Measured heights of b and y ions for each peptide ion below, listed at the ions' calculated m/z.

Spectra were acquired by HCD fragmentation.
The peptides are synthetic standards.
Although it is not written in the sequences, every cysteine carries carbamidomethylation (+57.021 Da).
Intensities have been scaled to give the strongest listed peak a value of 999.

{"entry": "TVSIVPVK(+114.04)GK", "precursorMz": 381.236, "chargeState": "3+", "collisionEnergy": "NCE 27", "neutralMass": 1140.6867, "x": [147.113, 201.123, 204.134, 288.155, 321.700, 371.235, 401.239, 446.272, 500.308, 545.341, 597.361, 642.393, 741.462], "ab": [20, 669, 100, 190, 519, 50, 130, 659, 90, 250, 20, 999, 110], "annotation": ["y1+", "b2+", "y2+", "b3+", "y5++", "y6++", "b4+", "y3+", "b5+", "y4+", "b6+", "y5+", "y6+"]}

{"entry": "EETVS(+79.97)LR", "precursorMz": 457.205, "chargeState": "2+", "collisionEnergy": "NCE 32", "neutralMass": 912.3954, "x": [175.119, 259.092, 277.639, 288.203, 328.162, 455.201, 554.270, 655.317], "ab": [849, 280, 90, 719, 310, 999, 60, 300], "annotation": ["y1+", "b2+", "y4++", "y2+", "y5++", "y3+", "y4+", "y5+"]}

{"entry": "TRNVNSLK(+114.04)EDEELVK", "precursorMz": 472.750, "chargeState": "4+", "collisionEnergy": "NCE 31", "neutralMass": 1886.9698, "x": [147.113, 180.136, 246.181, 258.156, 293.159, 336.675, 359.265, 372.199, 435.230, 471.267, 488.308, 552.283, 585.310, 608.825, 617.350, 636.321, 652.341, 672.342, 700.842, 732.377, 785.426, 861.420, 1103.558], "ab": [719, 30, 460, 170, 120, 170, 360, 999, 30, 849, 539, 819, 460, 220, 290, 60, 230, 390, 70, 420, 290, 480, 210], "annotation": ["y1+", "y3++", "y2+", "b2+", "b5++", "b6++", "y3+", "b3+", "y10+++", "b4+", "y4+", "y8++", "b5+", "y9++", "y5+", "b10++", "y10++", "b6+", "b11++", "y6+", "b7+", "y7+", "y8+"]}

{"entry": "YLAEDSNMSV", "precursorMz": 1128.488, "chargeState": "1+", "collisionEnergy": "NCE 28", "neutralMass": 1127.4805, "x": [277.155, 336.159, 348.192, 450.202, 477.234, 537.234, 592.261, 652.261, 679.293, 781.303, 793.336, 852.340, 924.377, 965.424, 1011.409], "ab": [619, 100, 430, 70, 300, 40, 549, 70, 420, 100, 440, 190, 999, 60, 190], "annotation": ["b2+", "y3+", "b3+", "y4+", "b4+", "y5+", "b5+", "y6+", "b6+", "y7+", "b7+", "y8+", "b8+", "y9+", "b9+"]}

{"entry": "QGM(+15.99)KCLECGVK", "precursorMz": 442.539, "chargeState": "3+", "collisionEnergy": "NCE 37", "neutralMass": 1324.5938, "x": [147.113, 186.087, 231.112, 232.120, 246.181, 303.203, 333.123, 461.218, 463.233, 497.246, 592.276, 705.360, 863.375, 865.391, 993.486], "ab": [909, 40, 20, 30, 210, 470, 50, 190, 999, 60, 559, 290, 20, 180, 30], "annotation": ["y1+", "b2+", "b4++", "y4++", "y2+", "y3+", "b3+", "b4+", "y4+", "y8++", "y5+", "y6+", "b7+", "y7+", "y8+"]}

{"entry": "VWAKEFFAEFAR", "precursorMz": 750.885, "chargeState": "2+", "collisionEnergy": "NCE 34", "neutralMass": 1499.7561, "x": [175.119, 246.156, 286.155, 357.192, 393.224, 522.267, 572.793, 593.304, 608.311, 614.330, 701.351, 740.373, 887.441, 1016.484, 1144.579, 1215.616], "ab": [370, 50, 609, 140, 220, 60, 320, 260, 230, 110, 190, 400, 799, 999, 370, 839], "annotation": ["y1+", "y2+", "b2+", "b3+", "y3+", "y4+", "y9++", "y5+", "y10++", "b5+", "y11++", "y6+", "y7+", "y8+", "y9+", "y10+"]}

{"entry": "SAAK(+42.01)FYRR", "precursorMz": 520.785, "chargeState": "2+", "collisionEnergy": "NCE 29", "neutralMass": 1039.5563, "x": [159.076, 175.119, 230.114, 321.180, 331.220, 400.219, 441.751, 477.269, 494.283, 547.287, 641.352, 866.452], "ab": [529, 999, 160, 40, 40, 330, 480, 480, 120, 70, 230, 779], "annotation": ["b2+", "y1+", "b3+", "y4++", "y2+", "b4+", "y6++", "y7++", "y3+", "b5+", "y4+", "b7+"]}

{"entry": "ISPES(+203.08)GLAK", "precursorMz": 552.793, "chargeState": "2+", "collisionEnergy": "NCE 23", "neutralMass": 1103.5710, "x": [147.113, 201.123, 388.255, 404.208, 452.735, 496.251, 991.494], "ab": [30, 999, 40, 500, 110, 90, 110], "annotation": ["y1+", "b2+", "y4+", "y6++", "y7++", "y8++", "y8+"]}

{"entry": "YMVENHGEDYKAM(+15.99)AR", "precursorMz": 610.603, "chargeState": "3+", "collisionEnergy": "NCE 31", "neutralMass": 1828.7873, "x": [175.119, 295.111, 296.665, 378.197, 393.191, 394.180, 464.229, 528.743, 592.324, 597.272, 637.265, 654.294, 718.815, 719.309, 755.387, 768.349, 833.869, 870.414, 999.456, 1056.478, 1075.415, 1238.478], "ab": [50, 330, 50, 280, 20, 20, 180, 60, 50, 180, 40, 210, 370, 230, 80, 999, 390, 20, 20, 110, 130, 20], "annotation": ["y1+", "b2+", "y5++", "y6++", "y3+", "b3+", "y4+", "y9++", "y5+", "y10++", "b5+", "y11++", "y12++", "b12++", "y6+", "y13++", "y14++", "y7+", "y8+", "y9+", "b9+", "b10+"]}

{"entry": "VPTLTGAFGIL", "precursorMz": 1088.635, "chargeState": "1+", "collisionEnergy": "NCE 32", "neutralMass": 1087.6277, "x": [132.102, 197.128, 245.186, 298.176, 302.207, 411.260, 449.276, 512.308, 520.313, 569.329, 577.334, 640.366, 678.382, 787.435, 791.466, 844.456, 957.540, 989.567], "ab": [10, 420, 70, 919, 40, 529, 130, 470, 80, 440, 80, 999, 70, 330, 30, 569, 220, 110], "annotation": ["y1+", "b2+", "y2+", "b3+", "y3+", "b4+", "y4+", "b5+", "y5+", "b6+", "y6+", "b7+", "y7+", "b8+", "y8+", "b9+", "b10+", "y10+"]}